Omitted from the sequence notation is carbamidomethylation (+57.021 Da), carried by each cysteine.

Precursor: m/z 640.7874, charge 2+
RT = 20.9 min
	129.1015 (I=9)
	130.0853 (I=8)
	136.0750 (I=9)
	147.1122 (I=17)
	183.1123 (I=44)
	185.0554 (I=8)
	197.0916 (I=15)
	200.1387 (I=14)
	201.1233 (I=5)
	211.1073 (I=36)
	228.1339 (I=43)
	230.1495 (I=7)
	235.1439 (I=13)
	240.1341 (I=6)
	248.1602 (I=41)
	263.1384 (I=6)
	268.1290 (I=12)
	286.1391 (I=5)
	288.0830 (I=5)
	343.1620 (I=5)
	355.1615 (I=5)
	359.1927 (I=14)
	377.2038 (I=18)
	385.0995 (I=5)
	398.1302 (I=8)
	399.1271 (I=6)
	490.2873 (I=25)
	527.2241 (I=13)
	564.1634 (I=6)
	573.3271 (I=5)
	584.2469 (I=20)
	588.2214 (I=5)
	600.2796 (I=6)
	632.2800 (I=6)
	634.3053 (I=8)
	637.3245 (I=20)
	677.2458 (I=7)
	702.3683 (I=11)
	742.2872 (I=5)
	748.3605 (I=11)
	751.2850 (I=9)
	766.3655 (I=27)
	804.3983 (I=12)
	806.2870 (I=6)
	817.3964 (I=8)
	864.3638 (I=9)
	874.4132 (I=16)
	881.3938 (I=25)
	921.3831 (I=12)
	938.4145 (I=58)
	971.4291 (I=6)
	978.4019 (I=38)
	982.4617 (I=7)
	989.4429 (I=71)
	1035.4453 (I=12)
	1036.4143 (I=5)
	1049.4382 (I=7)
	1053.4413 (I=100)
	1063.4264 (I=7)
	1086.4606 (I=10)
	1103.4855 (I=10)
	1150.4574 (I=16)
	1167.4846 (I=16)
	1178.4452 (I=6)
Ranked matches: {"LNN[Deamidated]GDEM[Oxidation]LETK": "confident"}
Mods: deamidation on N3 and oxidation on M7
Molecular formula: C51H85N13O23S
Monoisotopic mass: 1279.5602 Da
Backbone bonds with an ion: 10 of 10
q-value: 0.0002
Protein's organism: Pisum sativum
Residues the ladder does not order: none
Explained peaks:
	129.1015 (I=9) <y1-H2O>
	130.0853 (I=8) <y1-NH3>
	136.0750 (I=9) <unassigned>
	147.1122 (I=17) <y1>
	183.1123 (I=44) <unassigned>
	185.0554 (I=8) <unassigned>
	197.0916 (I=15) <unassigned>
	200.1387 (I=14) <a2>
	201.1233 (I=5) <unassigned>
	211.1073 (I=36) <b2-NH3>
	228.1339 (I=43) <b2>
	230.1495 (I=7) <y2-H2O>
	235.1439 (I=13) <unassigned>
	240.1341 (I=6) <unassigned>
	248.1602 (I=41) <y2>
	263.1384 (I=6) <unassigned>
	268.1290 (I=12) <unassigned>
	286.1391 (I=5) <unassigned>
	288.0830 (I=5) <internal N[Deamidated]GD>
	343.1620 (I=5) <b3>
	355.1615 (I=5) <unassigned>
	359.1927 (I=14) <y3-H2O>
	377.2038 (I=18) <y3>
	385.0995 (I=5) <unassigned>
	398.1302 (I=8) <unassigned>
	399.1271 (I=6) <unassigned>
	490.2873 (I=25) <y4>
	527.2241 (I=13) <y9(2+)>
	564.1634 (I=6) <unassigned>
	573.3271 (I=5) <y5-CH4SO>
	584.2469 (I=20) <y10(2+)>
	588.2214 (I=5) <unassigned>
	600.2796 (I=6) <unassigned>
	632.2800 (I=6) <precursor-NH3(2+)>
	634.3053 (I=8) <unassigned>
	637.3245 (I=20) <y5>
	677.2458 (I=7) <unassigned>
	702.3683 (I=11) <y6-CH4SO>
	742.2872 (I=5) <unassigned>
	748.3605 (I=11) <y6-H2O>
	751.2850 (I=9) <unassigned>
	766.3655 (I=27) <y6>
	804.3983 (I=12) <unassigned>
	806.2870 (I=6) <unassigned>
	817.3964 (I=8) <y7-CH4SO>
	864.3638 (I=9) <y7-NH3>
	874.4132 (I=16) <y8-CH4SO>
	881.3938 (I=25) <y7>
	921.3831 (I=12) <y8-NH3>
	938.4145 (I=58) <y8>
	971.4291 (I=6) <unassigned>
	978.4019 (I=38) <unassigned>
	982.4617 (I=7) <unassigned>
	989.4429 (I=71) <y9-CH4SO>
	1035.4453 (I=12) <unassigned>
	1036.4143 (I=5) <y9-NH3>
	1049.4382 (I=7) <unassigned>
	1053.4413 (I=100) <y9>
	1063.4264 (I=7) <unassigned>
	1086.4606 (I=10) <unassigned>
	1103.4855 (I=10) <y10-CH4SO>
	1150.4574 (I=16) <y10-NH3>
	1167.4846 (I=16) <y10>
	1178.4452 (I=6) <unassigned>

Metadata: The sample comes from Lathyrus oleraceus. Recorded for this sample: material: chloroplast membrane fraction; extract: sucrose gradient membrane fraction, in-gel tryptic digest. Cleaved with trypsin. Spectrometer: Orbitrap Eclipse.